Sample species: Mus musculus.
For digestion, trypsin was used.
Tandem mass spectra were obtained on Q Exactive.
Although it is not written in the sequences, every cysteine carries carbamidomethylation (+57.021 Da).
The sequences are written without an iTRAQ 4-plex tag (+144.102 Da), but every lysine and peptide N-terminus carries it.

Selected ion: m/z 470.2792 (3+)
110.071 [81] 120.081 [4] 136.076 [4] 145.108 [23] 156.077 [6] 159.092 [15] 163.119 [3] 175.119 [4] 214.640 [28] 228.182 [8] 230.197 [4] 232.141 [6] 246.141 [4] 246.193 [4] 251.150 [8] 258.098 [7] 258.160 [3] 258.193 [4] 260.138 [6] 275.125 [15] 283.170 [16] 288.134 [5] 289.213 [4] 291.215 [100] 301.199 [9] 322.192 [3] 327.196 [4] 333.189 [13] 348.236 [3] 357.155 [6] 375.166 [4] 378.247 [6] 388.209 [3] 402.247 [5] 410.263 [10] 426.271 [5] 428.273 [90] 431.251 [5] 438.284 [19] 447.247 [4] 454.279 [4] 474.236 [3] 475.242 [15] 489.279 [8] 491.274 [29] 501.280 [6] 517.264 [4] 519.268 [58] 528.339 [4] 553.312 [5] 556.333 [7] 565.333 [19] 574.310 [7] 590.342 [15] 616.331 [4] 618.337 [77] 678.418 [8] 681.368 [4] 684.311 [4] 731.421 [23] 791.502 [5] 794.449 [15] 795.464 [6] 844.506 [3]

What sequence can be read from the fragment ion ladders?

Charge 3+ and m/z 470.2792 put the neutral mass of the precursor at 1407.816 Da.

With water plus a proton (19.018) as the starting point, the y ladder from the C-terminus reads:
y1 291.215: +272.197 = K(+144.10)
y2 428.273: +137.058 = H
y3 565.333: +137.060 = H
y4 678.418: +113.085 = L/I
y5 791.502: +113.084 = L/I
MH+ minus the last y ion: 617.32 = a stretch of undetermined residues

b series, reading in from the N-terminus, initial value a proton (1.007):
b1 232.141: +231.134 = S with the terminal +144.10
b2 333.189: +101.048 = T
b3 519.268: +186.079 = W
b4 618.337: +99.069 = V
b5 731.421: +113.084 = L/I
b6 844.506: +113.085 = L/I
From the end of the b ladder to the whole peptide (MH+, less water): 546.31 = a stretch of undetermined residues

Answer: the peptide is STWVILHHK, with calculated mass 1407.823 Da. Note that the steps do not separate L from I.

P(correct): 0.99
Interpreted peaks: 291.215 y_1, 428.273 y_2, 214.640 y_2++, 565.333 y_3, 283.170 y_3++, 678.418 y_4, 791.502 y_5, 232.141 b_1, 333.189 b_2, 519.268 b_3, 618.337 b_4, 731.421 b_5, 844.506 b_6, 410.263 y_2-H2O, 491.274 a_3, 590.342 a_4, 251.150 LH internal, 260.138 TW-CO internal, 275.125 HH internal, 288.134 TW internal, 388.209 LHH internal, 110.071 imm H, 159.092 imm W, 145.108 tag ion